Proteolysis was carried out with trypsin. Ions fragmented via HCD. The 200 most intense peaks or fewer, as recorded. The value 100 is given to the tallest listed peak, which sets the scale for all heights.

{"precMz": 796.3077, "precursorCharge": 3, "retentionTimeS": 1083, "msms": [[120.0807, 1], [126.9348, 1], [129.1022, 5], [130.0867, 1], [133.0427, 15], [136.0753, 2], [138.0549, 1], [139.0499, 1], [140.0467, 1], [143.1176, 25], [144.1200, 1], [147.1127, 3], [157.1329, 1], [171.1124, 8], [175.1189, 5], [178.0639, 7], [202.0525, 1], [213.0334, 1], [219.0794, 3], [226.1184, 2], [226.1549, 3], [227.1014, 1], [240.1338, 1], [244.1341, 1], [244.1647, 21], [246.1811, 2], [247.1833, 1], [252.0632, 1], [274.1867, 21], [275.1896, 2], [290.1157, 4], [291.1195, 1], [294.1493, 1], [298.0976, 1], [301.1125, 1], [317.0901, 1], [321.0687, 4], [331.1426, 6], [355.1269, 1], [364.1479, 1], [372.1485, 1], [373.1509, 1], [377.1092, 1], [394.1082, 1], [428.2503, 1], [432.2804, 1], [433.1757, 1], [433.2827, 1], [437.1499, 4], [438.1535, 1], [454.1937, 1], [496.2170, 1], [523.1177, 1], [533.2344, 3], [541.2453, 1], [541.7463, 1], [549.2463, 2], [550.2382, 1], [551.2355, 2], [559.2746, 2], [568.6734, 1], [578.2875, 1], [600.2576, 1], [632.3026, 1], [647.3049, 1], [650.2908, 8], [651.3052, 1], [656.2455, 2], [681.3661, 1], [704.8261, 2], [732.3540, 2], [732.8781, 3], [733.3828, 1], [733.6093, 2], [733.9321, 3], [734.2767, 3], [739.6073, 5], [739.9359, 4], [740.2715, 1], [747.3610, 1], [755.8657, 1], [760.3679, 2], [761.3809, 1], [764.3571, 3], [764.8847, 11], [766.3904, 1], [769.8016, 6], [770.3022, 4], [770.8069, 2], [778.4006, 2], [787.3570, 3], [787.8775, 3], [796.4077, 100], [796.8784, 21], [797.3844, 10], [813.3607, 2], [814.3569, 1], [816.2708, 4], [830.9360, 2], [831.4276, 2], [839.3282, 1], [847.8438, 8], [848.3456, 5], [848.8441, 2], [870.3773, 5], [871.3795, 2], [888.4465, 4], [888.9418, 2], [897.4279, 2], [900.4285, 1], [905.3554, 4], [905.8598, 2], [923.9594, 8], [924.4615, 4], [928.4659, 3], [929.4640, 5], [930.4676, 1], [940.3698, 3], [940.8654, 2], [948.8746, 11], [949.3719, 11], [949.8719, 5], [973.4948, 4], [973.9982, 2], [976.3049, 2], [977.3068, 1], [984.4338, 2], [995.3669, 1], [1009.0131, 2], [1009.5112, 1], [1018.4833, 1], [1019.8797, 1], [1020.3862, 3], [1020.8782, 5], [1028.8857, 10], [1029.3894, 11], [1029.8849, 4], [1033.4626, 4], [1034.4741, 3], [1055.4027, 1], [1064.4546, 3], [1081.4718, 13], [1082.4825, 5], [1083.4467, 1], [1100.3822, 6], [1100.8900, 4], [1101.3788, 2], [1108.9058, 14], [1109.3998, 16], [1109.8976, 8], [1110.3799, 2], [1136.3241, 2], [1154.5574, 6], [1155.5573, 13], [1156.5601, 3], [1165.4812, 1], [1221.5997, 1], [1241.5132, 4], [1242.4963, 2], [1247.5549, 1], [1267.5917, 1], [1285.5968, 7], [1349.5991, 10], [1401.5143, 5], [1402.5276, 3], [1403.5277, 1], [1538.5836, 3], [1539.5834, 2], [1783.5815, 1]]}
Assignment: AVC[Carbamidomethyl]C[Carbamidomethyl]SDGVHC[Carbamidomethyl]C[Carbamidomethyl]PNGYTC[Carbamidomethyl]DVR, probability 0.99
Modifications: carbamidomethylation on C3, carbamidomethylation on C4, carbamidomethylation on C10, carbamidomethylation on C11 and carbamidomethylation on C17
Calculated monoisotopic mass: 2385.9017 Da
Cleavages seen: 16 of 19
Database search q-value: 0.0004
Order not fixed by the main ion series: A1-V2, G7-V8, C17-D18
Ion assignments:
* 175.12 = y1
* 274.19 = y2
* 549.25 = y4
* 650.29 = y5
* 813.36 = y6
* 870.38 = y7
* 984.43 = y8
* 1081.47 = y9
* 541.25 = y9^2
* 1241.51 = y10
* 1401.51 = y11
* 1538.58 = y12
* 769.80 = y12^2
* 847.84 = y14^2
* 905.36 = y15^2
* 948.87 = y16^2
* 1028.89 = y17^2
* 1108.91 = y18^2
* 739.61 = y18^3
* 171.11 = b2
* 331.14 = b3
* 1064.45 = y9-NH3
* 839.33 = y14-NH3^2
* 940.37 = y16-NH3^2
* 1019.88 = y17-H2O^2
* 1020.39 = y17-NH3^2
* 1100.38 = y18-NH3^2
* 143.12 = a2
* 298.10 = int(HC[Carbamidomethyl])
* 321.07 = int(C[Carbamidomethyl]C[Carbamidomethyl])
* 377.11 = int(TC[Carbamidomethyl]D)
* 533.23 = int(PNGYT)
* 133.04 = immonium C(cam)
* 136.08 = immonium Y
* 144.12 = a2 M+1
* 275.19 = y2 M+1
* 541.75 = y9^2 M+1
* 739.94 = y18^3 M+1
* 740.27 = y18^3 M+2
* 770.30 = y12^2 M+1
* 770.81 = y12^2 M+2
* 814.36 = y6 M+1
* 848.35 = y14^2 M+1
* 848.84 = y14^2 M+2
* 871.38 = y7 M+1
* 905.86 = y15^2 M+1
* 940.87 = y16-NH3^2 M+1
* 949.37 = y16^2 M+1
* 949.87 = y16^2 M+2
* 1029.39 = y17^2 M+1
* 1029.88 = y17^2 M+2
* 1082.48 = y9 M+1
* 1100.89 = y18-NH3^2 M+1
* 1109.40 = y18^2 M+1
* 1109.90 = y18^2 M+2
* 1402.53 = y11 M+1
* 1403.53 = y11 M+2
* 1539.58 = y12 M+1